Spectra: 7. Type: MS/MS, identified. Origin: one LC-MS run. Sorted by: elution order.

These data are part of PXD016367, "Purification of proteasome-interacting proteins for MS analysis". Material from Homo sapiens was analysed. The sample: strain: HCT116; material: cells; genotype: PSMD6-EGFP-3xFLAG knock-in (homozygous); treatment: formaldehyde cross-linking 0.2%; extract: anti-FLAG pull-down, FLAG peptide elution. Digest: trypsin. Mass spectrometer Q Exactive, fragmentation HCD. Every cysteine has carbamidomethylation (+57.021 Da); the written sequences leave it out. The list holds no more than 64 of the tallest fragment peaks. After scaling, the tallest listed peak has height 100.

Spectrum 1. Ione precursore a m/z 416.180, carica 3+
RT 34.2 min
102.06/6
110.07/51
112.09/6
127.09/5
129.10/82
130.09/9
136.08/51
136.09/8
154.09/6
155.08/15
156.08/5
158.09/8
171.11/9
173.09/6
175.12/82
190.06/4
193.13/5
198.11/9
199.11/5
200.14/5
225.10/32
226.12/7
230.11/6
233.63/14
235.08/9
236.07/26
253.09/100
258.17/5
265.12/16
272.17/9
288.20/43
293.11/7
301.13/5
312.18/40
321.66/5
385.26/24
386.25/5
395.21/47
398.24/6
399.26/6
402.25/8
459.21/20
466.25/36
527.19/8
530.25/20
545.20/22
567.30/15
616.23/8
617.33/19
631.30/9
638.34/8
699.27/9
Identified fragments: {"175.12": "y1 +R", "312.18": "y2 +H", "459.21": "y3 +M[Oxidation]", "230.11": "y3(2+)", "530.25": "y4 +A", "631.30": "y5 +T", "253.09": "b2 +DH", "545.20": "b4 +YE", "616.23": "b5 +A", "158.09": "y1-NH3", "395.21": "y3-CH4SO", "198.11": "y3-CH4SO(2+)", "466.25": "y4-CH4SO", "567.30": "y5-CH4SO", "638.34": "y6-CH4SO", "235.08": "b2-H2O", "527.19": "b4-H2O", "699.27": "b6-H2O", "225.10": "a2", "155.08": "int(AT-H2O)", "173.09": "int(AT)", "265.12": "int(YE-CO)", "293.11": "int(YE)", "301.13": "int(HY)", "102.06": "imm. E", "110.07": "imm. H", "112.09": "imm. R-NH3", "136.08": "imm. Y"}
What it could be:
1) DHYEATAM[Oxidation]HR (confidence 0.99)
Modifications: oxidation on M8 | Backbone bonds with an ion: 7 of 9 | Protein: 26S proteasome non-ATPase regulatory subunit 10 (PSMD10, O75832) | Stretches of unproven order: D1-H2, Y3-E4

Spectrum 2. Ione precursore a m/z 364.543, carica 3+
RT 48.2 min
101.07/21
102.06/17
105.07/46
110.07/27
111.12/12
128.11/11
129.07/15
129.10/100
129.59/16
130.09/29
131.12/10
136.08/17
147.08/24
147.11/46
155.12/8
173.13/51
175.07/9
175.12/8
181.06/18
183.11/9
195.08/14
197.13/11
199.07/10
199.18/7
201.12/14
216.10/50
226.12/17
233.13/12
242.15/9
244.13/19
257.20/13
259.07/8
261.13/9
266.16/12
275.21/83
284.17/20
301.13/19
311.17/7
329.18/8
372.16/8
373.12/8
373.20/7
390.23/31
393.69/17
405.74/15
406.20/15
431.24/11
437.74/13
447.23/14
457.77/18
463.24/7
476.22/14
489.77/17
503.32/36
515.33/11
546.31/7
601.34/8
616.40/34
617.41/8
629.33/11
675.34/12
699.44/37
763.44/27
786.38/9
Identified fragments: {"147.11": "y1 +K", "275.21": "y2 +K", "390.23": "y3 +D", "503.32": "y4 +L", "616.40": "y5 +I", "763.44": "y6 +M[Oxidation]", "489.77": "y8(2+) +SQ", "201.12": "b2 +LS", "329.18": "b3 +Q", "476.22": "b4 +M[Oxidation]", "129.10": "y1-H2O", "130.09": "y1-NH3", "257.20": "y2-H2O", "129.59": "y2-NH3(2+)", "373.20": "y3-NH3", "699.44": "y6-CH4SO", "437.74": "y7-NH3(2+)", "457.77": "y8-CH4SO(2+)", "183.11": "b2-H2O", "311.17": "b3-H2O", "173.13": "a2", "546.31": "precursor(2+)", "101.07": "imm. Q"}
What it could be:
1) LSQM[Oxidation]ILDKK (confidence 0.99)
Modifications: oxidation on M4 | Backbone bonds with an ion: 8 of 8 | Protein: 26S proteasome non-ATPase regulatory subunit 11 (PSMD11, O00231) | Stretches of unproven order: none

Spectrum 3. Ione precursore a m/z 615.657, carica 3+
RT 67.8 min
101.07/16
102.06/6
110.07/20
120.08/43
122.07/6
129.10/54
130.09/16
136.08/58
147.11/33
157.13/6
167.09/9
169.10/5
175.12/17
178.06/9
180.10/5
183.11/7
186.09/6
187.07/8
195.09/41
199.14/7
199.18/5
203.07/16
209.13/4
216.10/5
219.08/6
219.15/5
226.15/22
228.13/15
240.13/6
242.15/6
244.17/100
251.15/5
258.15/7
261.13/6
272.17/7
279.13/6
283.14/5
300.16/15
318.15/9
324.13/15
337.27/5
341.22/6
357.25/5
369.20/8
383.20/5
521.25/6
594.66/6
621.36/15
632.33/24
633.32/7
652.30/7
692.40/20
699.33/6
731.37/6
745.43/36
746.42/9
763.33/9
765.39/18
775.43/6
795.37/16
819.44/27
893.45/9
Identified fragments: {"147.11": "y1 +K", "244.17": "y2 +P", "357.25": "y3 +L", "621.36": "y5 +TY", "692.40": "y6 +A", "195.09": "b2 +GH", "324.13": "b3 +E", "652.30": "b6 +KEA", "765.39": "b7 +L", "383.20": "b7(2+)", "893.45": "b8 +Q", "129.10": "y1-H2O", "130.09": "y1-NH3", "226.15": "y2-H2O", "775.43": "y7-CH4SO", "318.15": "b6-NH3(2+)", "167.09": "a2", "219.08": "int(M[Oxidation]A)", "240.13": "int(EK-H2O)", "242.15": "int(LQ)", "258.15": "int(EK)", "261.13": "int(LM[Oxidation])", "101.07": "imm. Q", "102.06": "imm. E", "110.07": "imm. H", "136.08": "imm. Y"}
What it could be:
1) GHEKEALQLM[Oxidation]ATYLPK (confidence 0.99)
Modifications: oxidation on M10 | Backbone bonds with an ion: 10 of 15 | Protein: 26S proteasome non-ATPase regulatory subunit 1 (PSMD1, Q99460) | Stretches of unproven order: G1-H2, K4-A6, L9-M10, T12-Y13

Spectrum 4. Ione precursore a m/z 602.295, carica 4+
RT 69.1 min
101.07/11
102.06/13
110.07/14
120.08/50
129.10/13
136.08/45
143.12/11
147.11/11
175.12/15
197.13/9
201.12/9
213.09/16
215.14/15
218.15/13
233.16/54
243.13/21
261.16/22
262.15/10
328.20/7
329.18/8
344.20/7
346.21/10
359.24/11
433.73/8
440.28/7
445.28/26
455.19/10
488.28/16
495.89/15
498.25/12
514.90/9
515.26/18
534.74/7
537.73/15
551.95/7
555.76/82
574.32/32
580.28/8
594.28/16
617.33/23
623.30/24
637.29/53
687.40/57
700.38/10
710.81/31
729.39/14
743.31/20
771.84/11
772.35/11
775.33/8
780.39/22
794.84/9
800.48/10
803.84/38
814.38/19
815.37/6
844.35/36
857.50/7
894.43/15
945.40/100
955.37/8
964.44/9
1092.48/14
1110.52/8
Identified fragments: {"147.11": "y1 +K", "218.15": "y2 +A", "346.21": "y3 +Q", "445.28": "y4 +V", "574.32": "y5 +E", "687.40": "y6 +L", "344.20": "y6(2+)", "800.48": "y7 +I", "857.50": "y8 +G", "515.26": "b5", "729.39": "b7 +LT", "433.73": "b8(2+) +H", "498.25": "b9(2+) +E", "1110.52": "b10 +D", "555.76": "b10(2+)", "637.29": "b11(2+) +Y", "710.81": "b12(2+) +M[Oxidation]", "775.33": "b13(2+) +E", "803.84": "b14(2+) +G", "129.10": "y1-H2O", "201.12": "y2-NH3", "328.20": "y3-H2O", "329.18": "y3-NH3", "794.84": "b14-H2O(2+)", "197.13": "int(LT-H2O)", "215.14": "int(LT)", "243.13": "int(EL)", "101.07": "imm. Q", "102.06": "imm. E", "110.07": "imm. H", "136.08": "imm. Y"}
What it could be:
1) RGATELTHEDYM[Oxidation]EGILEVQAK (confidence 0.99)
Modifications: oxidation on M12 | Backbone bonds with an ion: 15 of 20 | Protein: 26S proteasome regulatory subunit 6A (PSMC3, P17980) | Stretches of unproven order: R1-E5, L6-T7

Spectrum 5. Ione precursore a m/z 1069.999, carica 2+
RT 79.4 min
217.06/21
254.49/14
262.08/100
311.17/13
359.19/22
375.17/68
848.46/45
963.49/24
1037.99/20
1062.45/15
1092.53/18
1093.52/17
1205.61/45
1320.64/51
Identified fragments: {"359.19": "y3 +PDK", "848.46": "y7", "963.49": "y8 +D", "1092.53": "y9 +E", "1205.61": "y10 +L", "1320.64": "y11 +D", "262.08": "b2 +M[Oxidation]N", "375.17": "b3 +L", "311.17": "b3-CH4SO", "1037.99": "precursor-CH4SO(2+)"}
What it could be:
1) M[Oxidation]NLSEEVDLEDYVARPDK (confidence 0.90)
Modifications: oxidation on M1 | Backbone bonds with an ion: 8 of 17 | Protein: 26S proteasome regulatory subunit 6B (PSMC4, P43686) | Stretches of unproven order: M1-N2, S4-V7, Y12-R15, P16-K18

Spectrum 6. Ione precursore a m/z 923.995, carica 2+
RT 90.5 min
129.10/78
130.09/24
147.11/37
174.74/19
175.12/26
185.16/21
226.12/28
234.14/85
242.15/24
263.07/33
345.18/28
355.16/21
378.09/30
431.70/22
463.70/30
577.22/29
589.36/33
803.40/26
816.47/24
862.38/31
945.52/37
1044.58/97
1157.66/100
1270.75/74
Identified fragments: {"147.11": "y1 +K", "234.14": "y2 +S", "589.36": "y5 +LLE", "816.47": "y7 +VQ", "945.52": "y8 +E", "1044.58": "y9 +V", "1157.66": "y10 +L", "1270.75": "y11 +L", "263.07": "b2 +M[Oxidation]D", "378.09": "b3 +D", "577.22": "b5 +KA", "803.40": "b7 +LL", "129.10": "y1-H2O", "130.09": "y1-NH3", "345.18": "y3-H2O", "242.15": "int(QL)"}
What it could be:
1) M[Oxidation]DDKALLVEVQLLESK (confidence 0.99)
Modifications: oxidation on M1 | Backbone bonds with an ion: 10 of 15 | Protein: 26S proteasome non-ATPase regulatory subunit 11 (PSMD11, O00231) | Stretches of unproven order: M1-D2, K4-A5, V10-Q11, L12-E14

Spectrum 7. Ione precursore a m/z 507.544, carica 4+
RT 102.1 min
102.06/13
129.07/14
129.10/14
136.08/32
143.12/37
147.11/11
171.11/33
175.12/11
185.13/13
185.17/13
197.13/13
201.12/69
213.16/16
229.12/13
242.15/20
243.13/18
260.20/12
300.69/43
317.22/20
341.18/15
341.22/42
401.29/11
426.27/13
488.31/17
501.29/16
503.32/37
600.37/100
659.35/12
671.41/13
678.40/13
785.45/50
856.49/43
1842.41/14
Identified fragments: {"147.11": "y1 +K", "260.20": "y2 +I", "317.22": "y3 +G", "503.32": "y5 +SV", "600.37": "y6 +P", "300.69": "y6(2+)", "671.41": "y7 +A", "785.45": "y9 +GG", "856.49": "y10 +A", "213.16": "b2 +LV", "341.22": "b3 +Q", "129.10": "y1-H2O", "185.17": "a2", "129.07": "int(AG)", "143.12": "int(AV-CO)", "171.11": "int(AV)", "185.13": "int(AL)", "242.15": "int(QI)", "243.13": "int(IE)", "341.18": "int(PSVG)", "102.06": "imm. E", "136.08": "imm. Y"}
What it could be:
1) LVQIEYALAAVAGGAPSVGIK (confidence 0.99)
Modifications: none | Backbone bonds with an ion: 10 of 20 | Protein: Proteasome subunit alpha type-2 (PSMA2, P25787) | Stretches of unproven order: L1-V2, I4-V11, S17-V18